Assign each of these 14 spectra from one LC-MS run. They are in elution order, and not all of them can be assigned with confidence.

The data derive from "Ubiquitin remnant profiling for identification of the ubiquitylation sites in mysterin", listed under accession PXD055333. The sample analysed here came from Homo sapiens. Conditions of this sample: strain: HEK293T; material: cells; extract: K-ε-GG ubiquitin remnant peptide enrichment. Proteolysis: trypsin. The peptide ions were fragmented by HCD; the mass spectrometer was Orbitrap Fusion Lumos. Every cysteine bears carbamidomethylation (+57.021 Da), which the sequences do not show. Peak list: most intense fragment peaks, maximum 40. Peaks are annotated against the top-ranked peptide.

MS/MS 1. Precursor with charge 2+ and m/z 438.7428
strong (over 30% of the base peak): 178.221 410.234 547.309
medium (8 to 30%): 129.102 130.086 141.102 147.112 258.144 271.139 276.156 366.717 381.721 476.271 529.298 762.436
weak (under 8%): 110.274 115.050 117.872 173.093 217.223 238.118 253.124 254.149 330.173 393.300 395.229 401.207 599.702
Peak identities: y1-H2O at 129.102; y1-NH3 at 130.086; y1 at 147.112; y2-H2O at 258.144; y2 at 276.156; b2 at 330.173; y6++ at 395.229; b3 at 401.207; y4 at 476.271; y5-H2O at 529.298; y5 at 547.309
Putative IDs: {"SK[GG]ASLEK": "99%"}

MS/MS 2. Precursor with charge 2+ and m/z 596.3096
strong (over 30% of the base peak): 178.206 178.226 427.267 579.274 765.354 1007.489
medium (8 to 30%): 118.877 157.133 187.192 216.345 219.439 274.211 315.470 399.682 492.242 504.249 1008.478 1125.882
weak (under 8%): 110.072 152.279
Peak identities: a2 at 157.133; b3 at 427.267; y6 at 492.242; y9++ at 504.249; y7 at 579.274; y8 at 765.354; y9 at 1007.489
Putative IDs: {"ALK[GG]WSSGGSGK": "90%"}

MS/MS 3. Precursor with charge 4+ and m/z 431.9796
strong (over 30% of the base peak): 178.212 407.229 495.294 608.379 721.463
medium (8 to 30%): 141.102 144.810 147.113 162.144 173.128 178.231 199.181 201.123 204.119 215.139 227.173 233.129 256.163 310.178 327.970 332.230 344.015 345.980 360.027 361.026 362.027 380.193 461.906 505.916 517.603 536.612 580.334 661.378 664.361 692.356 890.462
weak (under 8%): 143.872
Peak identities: y1 at 147.113; a2 at 201.123; y3++ at 204.119; y2 at 310.178; ELH internal at 380.193; y3 at 407.229; y10+++ at 461.906; y5 at 664.361; y10++ at 692.356; y7 at 890.462
Putative IDs: {"VELHK[GG]NPEKEPYK": "98%"}

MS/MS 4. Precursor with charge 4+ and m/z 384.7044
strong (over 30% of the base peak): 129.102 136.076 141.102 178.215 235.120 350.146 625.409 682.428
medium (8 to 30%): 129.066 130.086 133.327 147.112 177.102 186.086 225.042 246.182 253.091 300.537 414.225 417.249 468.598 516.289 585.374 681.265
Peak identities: a2 at 129.102; y1-NH3 at 130.086; Y immonium at 136.076; y1 at 147.112; y2 at 246.182; PHD internal at 350.146; y8++ at 516.289; y4 at 585.374; y5 at 682.428
Putative IDs: {"VGQGYPHDPPK[GG]VK": "90%"}

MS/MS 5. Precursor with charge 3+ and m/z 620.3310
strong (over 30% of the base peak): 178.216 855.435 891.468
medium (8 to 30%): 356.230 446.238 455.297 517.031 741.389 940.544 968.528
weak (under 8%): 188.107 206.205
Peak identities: y8++ at 446.238; b7 at 741.389; b8 at 855.435; y8 at 891.468
Putative IDs: {"RIPSTDANLPSGGK[GG]GFK": "55%", "anything else": "45%"}

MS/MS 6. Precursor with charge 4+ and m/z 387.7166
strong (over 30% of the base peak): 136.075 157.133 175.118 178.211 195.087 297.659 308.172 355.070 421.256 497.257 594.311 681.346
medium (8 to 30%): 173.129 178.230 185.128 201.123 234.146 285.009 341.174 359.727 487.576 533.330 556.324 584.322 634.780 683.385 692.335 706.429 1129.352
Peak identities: Y immonium at 136.075; AL-CO internal at 157.133; LS-CO internal at 173.129; y1 at 175.118; AL internal at 185.128; b2 at 195.087; LS internal at 201.123; y5++ at 297.659; b3 at 308.172; y6++ at 341.174; b4 at 421.256; y4 at 497.257; a5 at 556.324; b5 at 584.322; y5 at 594.311; y6 at 681.346; b6 at 683.385
Putative IDs: {"GHLLYVALSPGQHR": "99%"}

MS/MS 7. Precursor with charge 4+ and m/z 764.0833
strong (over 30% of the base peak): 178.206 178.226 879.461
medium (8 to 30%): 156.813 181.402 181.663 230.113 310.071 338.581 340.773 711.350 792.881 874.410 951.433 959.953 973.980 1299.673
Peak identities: y11++ at 711.350; y12++ at 792.881; y13++ at 874.410; y6 at 879.461; y15-NH3++ at 951.433; y15++ at 959.953
Putative IDs: {"VCYYYDGDVGNYYYGQGHPMK[GG]PHR": "60%", "anything else": "40%"}

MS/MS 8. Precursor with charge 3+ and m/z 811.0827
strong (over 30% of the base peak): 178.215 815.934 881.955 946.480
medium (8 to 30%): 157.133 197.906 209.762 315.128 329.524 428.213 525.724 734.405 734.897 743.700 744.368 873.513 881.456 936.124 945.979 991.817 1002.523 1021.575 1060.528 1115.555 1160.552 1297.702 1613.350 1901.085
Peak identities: a2 at 157.133; b4 at 428.213; y11++ at 734.405; y12++ at 815.934; y6 at 873.513; y13++ at 881.456; y13++ isotope at 881.955; y14++ at 945.979; y15++ at 1002.523; y17-NH3++ at 1115.555; y9 at 1297.702
Putative IDs: {"IAQDLEMYGINYFEIKNK[GG]K": "35%", "IAQDLEMYGINYFEIK[GG]NKK": "30%", "IAQDLEMYGINYFEIKNKK[GG]": "25%"}
Localization is not certain.

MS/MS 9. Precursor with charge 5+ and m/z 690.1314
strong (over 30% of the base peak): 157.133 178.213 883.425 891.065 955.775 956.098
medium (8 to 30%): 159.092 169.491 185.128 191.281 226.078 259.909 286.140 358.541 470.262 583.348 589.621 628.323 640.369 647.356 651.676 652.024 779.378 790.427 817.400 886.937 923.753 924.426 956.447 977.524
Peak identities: a2 at 157.133; W immonium at 159.092; b2 at 185.128; VDA internal at 286.140; b5 at 470.262; b6 at 583.348; y13++ at 883.425
Putative IDs: {"AIVDALPPPCESACTVPTDVDKWFHHQK[GG]N": "35%", "AIVDALPPPCESACTVPTDVDK[GG]WFHHQKN": "25%", "anything else": "40%"}
Localization is not certain.

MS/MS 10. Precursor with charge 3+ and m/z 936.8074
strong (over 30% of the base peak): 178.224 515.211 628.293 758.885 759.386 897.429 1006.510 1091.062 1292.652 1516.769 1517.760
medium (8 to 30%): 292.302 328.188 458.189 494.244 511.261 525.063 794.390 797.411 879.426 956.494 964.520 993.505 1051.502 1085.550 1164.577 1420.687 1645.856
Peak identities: b3 at 458.189; PGNK[GG] internal at 511.261; b4 at 515.211; b5 at 628.293; y12++ at 758.885; y12++ isotope at 759.386; b8-H2O at 879.426; b8 at 897.429; y17++ at 956.494; y8 at 1006.510; b10 at 1051.502; y20++ at 1091.062; b11 at 1164.577; b13 at 1292.652; y12 at 1516.769; y12 isotope at 1517.760
Putative IDs: {"[Acetyl]-MFHGIPATPGIGAPGNK[GG]PELYEEVK": "90%"}

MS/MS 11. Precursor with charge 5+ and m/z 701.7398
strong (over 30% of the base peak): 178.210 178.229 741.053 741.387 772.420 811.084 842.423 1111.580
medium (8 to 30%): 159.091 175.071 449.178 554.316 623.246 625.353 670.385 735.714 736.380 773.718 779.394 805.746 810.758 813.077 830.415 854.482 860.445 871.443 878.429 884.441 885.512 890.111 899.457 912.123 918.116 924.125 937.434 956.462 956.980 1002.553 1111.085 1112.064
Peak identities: W immonium at 159.091; b2 at 175.071; y3 at 554.316; b5 at 623.246; y4 at 625.353; y12++ at 736.380; y19+++ at 741.053; y19+++ isotope at 741.387; y5 at 772.420; y20+++ at 779.394; y21+++ at 813.077; y14++ at 830.415; y6 at 885.512; y24+++ at 890.111; y16++ at 956.462; y19++ at 1111.085; y19++ isotope at 1111.580
Putative IDs: {"SSFDWLTGSSTDPLVDHTSPSSDSLLFAHK[GG]R": "90%"}

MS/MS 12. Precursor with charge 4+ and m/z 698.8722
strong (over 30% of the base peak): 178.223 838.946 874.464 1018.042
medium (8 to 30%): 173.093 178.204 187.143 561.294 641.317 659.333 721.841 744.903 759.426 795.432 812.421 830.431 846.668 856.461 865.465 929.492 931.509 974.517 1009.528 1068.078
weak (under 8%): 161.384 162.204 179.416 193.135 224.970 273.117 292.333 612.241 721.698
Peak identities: b2 at 173.093; SNA internal at 273.117; y4 at 561.294; b7-H2O at 641.317; b7 at 659.333; y12++ at 744.903; y13++ at 795.432; y14-NH3++ at 830.431; y14++ at 838.946; y15-H2O++ at 865.465; y15++ at 874.464; y17++ at 974.517; b20++ at 1009.528; y18++ at 1018.042
Putative IDs: {"ATTLSNAVSSLASTGLSLTK[GG]VDEREK": "80%", "ATTLSNAVSSLASTGLSLTKVDEREK[GG]": "10%"}
Localization is not certain.

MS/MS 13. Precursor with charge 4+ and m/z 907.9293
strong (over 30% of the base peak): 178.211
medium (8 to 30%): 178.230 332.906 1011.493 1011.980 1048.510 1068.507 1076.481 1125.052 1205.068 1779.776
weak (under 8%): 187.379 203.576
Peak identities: y17++ at 1011.493; y25+++ at 1048.510; y18++ at 1068.507; y19++ at 1125.052; y20++ at 1205.068
Putative IDs: {"EDIQK[GG]ETVYCLNDDDETEVLKEDIIQGFR": "60%", "anything else": "40%"}

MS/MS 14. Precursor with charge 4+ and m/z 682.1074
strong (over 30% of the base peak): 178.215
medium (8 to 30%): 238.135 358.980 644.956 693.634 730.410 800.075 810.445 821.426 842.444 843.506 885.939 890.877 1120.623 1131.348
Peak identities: y14++ at 821.426; b8 at 842.444; y15++ at 885.939
Putative IDs: {"GLASK[GG]AAELEMELNEHSLVIDTLK": "60%", "anything else": "40%"}